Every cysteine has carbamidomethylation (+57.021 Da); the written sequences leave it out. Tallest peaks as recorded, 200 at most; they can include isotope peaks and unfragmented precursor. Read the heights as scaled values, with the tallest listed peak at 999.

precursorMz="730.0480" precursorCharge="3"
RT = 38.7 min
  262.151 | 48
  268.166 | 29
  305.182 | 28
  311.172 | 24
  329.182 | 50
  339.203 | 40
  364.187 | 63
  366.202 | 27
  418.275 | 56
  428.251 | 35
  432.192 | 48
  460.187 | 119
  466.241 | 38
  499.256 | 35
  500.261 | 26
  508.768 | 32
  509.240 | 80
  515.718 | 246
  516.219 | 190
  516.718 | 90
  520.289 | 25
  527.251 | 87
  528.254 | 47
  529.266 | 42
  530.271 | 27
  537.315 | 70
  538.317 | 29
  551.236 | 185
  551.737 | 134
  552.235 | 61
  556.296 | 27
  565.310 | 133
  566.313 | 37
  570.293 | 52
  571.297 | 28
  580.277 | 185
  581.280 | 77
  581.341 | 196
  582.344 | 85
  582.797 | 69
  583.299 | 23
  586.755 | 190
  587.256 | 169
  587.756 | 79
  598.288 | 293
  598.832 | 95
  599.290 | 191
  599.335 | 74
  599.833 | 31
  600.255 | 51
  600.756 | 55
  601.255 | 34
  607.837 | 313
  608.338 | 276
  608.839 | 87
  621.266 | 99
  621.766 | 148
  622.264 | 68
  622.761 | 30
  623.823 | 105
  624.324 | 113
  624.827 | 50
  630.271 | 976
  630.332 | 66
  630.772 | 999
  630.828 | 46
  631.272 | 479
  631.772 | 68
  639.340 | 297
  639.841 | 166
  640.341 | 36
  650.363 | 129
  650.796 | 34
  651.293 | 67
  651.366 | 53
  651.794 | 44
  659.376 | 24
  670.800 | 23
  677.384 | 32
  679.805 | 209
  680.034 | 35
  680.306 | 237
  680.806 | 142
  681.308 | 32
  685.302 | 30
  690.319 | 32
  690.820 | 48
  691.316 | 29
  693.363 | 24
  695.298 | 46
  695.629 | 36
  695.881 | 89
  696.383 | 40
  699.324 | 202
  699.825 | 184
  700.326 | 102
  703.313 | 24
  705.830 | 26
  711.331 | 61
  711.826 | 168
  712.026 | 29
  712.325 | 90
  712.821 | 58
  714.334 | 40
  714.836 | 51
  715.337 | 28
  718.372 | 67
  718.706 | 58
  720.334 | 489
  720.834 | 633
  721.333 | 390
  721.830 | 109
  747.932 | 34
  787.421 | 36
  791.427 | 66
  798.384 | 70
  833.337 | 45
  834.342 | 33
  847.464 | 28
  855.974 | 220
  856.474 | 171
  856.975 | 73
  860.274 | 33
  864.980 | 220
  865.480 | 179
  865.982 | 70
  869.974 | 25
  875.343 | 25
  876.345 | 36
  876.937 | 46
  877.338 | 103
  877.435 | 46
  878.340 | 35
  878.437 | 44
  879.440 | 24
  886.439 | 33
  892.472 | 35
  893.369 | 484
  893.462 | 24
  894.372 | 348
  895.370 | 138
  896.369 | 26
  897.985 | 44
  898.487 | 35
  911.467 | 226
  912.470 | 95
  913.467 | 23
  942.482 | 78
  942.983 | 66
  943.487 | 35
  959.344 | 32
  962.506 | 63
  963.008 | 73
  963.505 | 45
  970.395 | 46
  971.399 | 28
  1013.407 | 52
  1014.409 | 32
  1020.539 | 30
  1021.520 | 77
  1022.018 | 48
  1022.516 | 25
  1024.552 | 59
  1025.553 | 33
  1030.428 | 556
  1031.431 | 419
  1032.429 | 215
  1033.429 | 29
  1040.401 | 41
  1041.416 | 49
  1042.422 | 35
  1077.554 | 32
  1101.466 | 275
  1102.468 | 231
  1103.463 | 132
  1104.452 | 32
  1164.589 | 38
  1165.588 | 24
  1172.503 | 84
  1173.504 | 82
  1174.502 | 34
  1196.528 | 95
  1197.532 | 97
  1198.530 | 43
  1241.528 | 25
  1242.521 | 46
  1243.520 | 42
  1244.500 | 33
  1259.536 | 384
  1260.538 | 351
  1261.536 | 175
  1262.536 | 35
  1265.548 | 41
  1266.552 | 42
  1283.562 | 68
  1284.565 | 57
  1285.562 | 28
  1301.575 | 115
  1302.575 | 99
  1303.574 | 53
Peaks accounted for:
* 639.340 = y13++
* 911.467 = b8+
* 864.980 = y17++
* 855.974 = y17-H2O++
* 865.480 = y17++ isotope
* 856.474 = y17-H2O++ isotope
* 639.841 = y13++ isotope
* 460.187 = b4+
* 912.470 = b8+ isotope
* 695.881 = y14++
* 856.975 = y17-H2O++ 2nd isotope
* 798.384 = b7+
* 865.982 = y17++ 2nd isotope
* 582.797 = y12++
* 630.332 = y13-H2O++
* 791.427 = y8+
* 1024.552 = b9+
* 432.192 = a4+
* 696.383 = y14++ isotope
* 1164.589 = y12+
* 640.341 = y13++ 2nd isotope
* 892.472 = y9+
* 1025.553 = b9+ isotope
* 1077.554 = y11+
* 677.384 = y7+
* 1020.539 = y10+
* 685.302 = b6+
* 305.182 = y3+
* 1165.588 = y12+ isotope
* 659.376 = y7-H2O+
* 893.462 = b8-H2O+
* 583.299 = y12++ isotope
* 913.467 = b8+ 2nd isotope
Assignment: MDNVPQLILSGQTNSTALGTK [very likely]
Mods: none; Formula: C92H158N26O33S; Calculated mass: 2187.1205 Da; Precursor error: +0.7 ppm; Explained intensity: 13%; Bonds covered: 11 of 20; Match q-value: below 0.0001

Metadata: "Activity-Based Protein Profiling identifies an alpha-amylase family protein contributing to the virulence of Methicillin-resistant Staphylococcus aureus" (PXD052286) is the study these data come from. The specimen is from Staphylococcus aureus. Sample details: strain: USA300 JE2; material: cells; medium: tryptic soy agar with 100 mM MgCl2; time: 24 h growth; extract: streptavidin enrichment of probe-labelled proteins. The protease used was trypsin. Instrument and fragmentation method: LTQ Orbitrap, CID.